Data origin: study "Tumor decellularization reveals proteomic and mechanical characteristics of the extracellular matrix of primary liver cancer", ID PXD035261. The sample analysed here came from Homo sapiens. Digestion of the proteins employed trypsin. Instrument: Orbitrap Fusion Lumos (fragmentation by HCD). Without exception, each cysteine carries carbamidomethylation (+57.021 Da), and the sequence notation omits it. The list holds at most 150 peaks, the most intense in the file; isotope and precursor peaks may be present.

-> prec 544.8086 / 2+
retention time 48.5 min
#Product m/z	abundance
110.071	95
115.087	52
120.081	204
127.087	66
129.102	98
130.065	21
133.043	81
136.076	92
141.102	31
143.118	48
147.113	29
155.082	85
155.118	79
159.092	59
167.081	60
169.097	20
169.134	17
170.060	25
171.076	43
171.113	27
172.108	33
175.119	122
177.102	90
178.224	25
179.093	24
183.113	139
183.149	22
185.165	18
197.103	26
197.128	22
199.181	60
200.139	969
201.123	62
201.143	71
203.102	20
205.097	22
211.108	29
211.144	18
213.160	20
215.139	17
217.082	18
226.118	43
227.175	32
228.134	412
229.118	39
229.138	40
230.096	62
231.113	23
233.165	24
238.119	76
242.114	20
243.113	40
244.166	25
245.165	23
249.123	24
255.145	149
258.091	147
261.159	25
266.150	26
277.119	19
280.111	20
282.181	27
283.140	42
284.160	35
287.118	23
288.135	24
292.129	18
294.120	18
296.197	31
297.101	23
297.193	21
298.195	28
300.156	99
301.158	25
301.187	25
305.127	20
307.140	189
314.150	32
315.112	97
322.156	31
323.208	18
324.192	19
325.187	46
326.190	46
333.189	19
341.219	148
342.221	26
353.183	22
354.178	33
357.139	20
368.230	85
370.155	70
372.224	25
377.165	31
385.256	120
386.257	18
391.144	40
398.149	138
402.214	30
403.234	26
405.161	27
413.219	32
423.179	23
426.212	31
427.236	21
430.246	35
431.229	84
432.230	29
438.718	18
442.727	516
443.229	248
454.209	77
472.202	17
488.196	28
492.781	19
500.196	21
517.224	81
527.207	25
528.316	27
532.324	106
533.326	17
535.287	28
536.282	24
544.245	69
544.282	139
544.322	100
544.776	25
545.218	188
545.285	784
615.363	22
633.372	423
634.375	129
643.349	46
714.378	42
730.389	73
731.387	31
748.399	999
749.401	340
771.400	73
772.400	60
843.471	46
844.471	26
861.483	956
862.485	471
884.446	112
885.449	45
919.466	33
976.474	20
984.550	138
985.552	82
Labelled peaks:
120.08	imm. F
175.12	y1
183.15	internal PL-CO
199.18	internal LI-CO
200.14	a2
201.12	internal ID-CO
201.14	a2 isotope
211.11	b2-NH3
211.14	internal PL
217.08	internal DT
227.18	internal LI
228.13	b2
229.12	internal ID
229.14	b2 isotope
231.11	internal TF-H2O
249.12	internal TF
323.21	b3-H2O
324.19	b3-NH3
341.22	b3
342.22	b3 isotope
368.23	y3-NH3
385.26	y3
386.26	y3 isotope
532.32	y4
533.33	y4 isotope
615.36	y5-H2O
633.37	y5
634.38	y5 isotope
730.39	y6-H2O
731.39	y6-H2O isotope
748.40	y6
749.40	y6 isotope
843.47	y7-H2O
844.47	y7-H2O isotope
861.48	y7
862.49	y7 isotope
Leading candidate: NLIDTFPLR (99%)
PTMs: none | Theoretical neutral mass: 1087.6026 Da | Precursor mass error: +0.0 ppm | Matched intensity: 47% | Backbone bonds with an ion: 6 of 8 | Taxon: Homo sapiens | Observed mass: 1087.603 Da